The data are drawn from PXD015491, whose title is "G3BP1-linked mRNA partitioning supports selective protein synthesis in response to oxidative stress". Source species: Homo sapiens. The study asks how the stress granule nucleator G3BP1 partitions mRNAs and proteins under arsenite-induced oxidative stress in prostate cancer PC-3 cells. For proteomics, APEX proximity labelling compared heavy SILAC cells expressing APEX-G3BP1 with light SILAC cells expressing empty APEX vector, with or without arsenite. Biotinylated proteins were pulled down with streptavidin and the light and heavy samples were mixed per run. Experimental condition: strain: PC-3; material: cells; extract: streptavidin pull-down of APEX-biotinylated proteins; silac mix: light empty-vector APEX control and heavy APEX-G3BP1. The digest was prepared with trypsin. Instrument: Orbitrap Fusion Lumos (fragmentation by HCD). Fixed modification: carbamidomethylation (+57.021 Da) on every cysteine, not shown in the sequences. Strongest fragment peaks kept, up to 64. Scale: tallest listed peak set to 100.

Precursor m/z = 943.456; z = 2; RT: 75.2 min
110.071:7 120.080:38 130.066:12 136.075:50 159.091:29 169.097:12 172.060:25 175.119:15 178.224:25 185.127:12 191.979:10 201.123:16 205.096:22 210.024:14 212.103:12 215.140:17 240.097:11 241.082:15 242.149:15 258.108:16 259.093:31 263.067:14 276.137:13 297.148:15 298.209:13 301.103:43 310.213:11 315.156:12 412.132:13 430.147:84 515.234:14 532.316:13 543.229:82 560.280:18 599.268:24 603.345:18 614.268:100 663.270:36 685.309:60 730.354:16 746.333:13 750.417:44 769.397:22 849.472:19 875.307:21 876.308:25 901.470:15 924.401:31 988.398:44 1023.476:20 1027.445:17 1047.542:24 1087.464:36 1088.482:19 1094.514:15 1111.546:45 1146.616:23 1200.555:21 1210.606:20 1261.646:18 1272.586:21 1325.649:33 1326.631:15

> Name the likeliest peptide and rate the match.
1. FGVEQDVDM(ox)VFASFIR(+10), 0.99

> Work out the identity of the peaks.
y1 +R(+10) 185.127; y2 +I 298.209; y4 +SF 532.316; y5 +A 603.345; y6 +F 750.417; y7 +V 849.472; y9 +DM(ox) 1111.546; y10 +V 1210.606; y11 +D 1325.649; b2 +FG 205.096; y9-64 1047.542; y9-17 1094.514; y10-64 1146.616; y11-64 1261.646; Imm-F 120.080

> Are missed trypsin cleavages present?
Zero.

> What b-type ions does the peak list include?
b2.

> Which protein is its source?
Pyruvate kinase PKM (PKM, P14618), residues 231 to 246.